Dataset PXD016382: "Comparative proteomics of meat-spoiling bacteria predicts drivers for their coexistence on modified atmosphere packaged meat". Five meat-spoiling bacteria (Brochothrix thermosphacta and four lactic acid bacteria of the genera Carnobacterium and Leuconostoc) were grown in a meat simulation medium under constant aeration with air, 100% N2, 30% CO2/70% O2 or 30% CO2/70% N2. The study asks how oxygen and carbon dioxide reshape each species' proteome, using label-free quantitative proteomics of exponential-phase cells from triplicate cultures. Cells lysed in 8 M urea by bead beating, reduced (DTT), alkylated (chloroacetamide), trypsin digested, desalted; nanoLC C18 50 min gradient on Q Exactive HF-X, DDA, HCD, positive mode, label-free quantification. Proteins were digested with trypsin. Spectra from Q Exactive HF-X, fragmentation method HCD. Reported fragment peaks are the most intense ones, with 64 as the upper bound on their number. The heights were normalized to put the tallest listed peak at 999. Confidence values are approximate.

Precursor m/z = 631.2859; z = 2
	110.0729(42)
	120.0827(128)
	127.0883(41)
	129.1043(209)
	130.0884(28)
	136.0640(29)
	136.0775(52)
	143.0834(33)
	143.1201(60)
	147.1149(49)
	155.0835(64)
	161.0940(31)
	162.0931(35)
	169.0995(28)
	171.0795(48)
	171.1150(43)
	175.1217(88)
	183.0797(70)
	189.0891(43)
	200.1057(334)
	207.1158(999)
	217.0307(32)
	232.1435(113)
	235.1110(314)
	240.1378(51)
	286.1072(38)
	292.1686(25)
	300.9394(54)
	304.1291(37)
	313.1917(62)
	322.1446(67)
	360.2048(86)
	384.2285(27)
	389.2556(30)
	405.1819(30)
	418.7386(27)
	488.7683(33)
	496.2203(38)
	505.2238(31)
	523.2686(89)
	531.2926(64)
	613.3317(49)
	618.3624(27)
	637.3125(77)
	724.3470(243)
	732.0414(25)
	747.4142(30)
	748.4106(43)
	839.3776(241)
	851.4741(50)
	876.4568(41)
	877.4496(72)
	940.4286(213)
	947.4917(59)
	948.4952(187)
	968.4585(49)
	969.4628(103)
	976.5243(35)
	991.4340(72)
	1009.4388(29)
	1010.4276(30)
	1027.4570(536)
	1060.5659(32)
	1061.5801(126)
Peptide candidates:
- SFSTDSNYQGR: near certain
Mods: none
Precursor mass error: +16.0 ppm
Matched intensity: 57%
Precursor neutral mass: 1260.557 Da
Order taken from the database: S1-F2
Matched peaks:
207.1158  a2+
1027.4570  y9+
235.1110  b2+
724.3470  y6+
839.3776  y7+
940.4286  y8+
120.0827  Imm-F
232.1435  y2+
523.2686  y4+
175.1217  y1+
360.2048  y3+
637.3125  y5+
322.1446  b3+
136.0775  Imm-Y
171.0795  int ST-H2O
189.0891  int ST
161.0940  int ST-CO
505.2238  y9-H2O++
1010.4276  y9-NH3+
405.1819  b4-H2O+
1009.4388  y9-H2O+
Probably co-isolated: AQIAEESDRLK (2+), giving y1+ 147.1149, b2+ 200.1057, b3+ 313.1917, b4+ 384.2285, y5+ 618.3624, y6+ 747.4142, y7+ 876.4568, y8+ 947.4917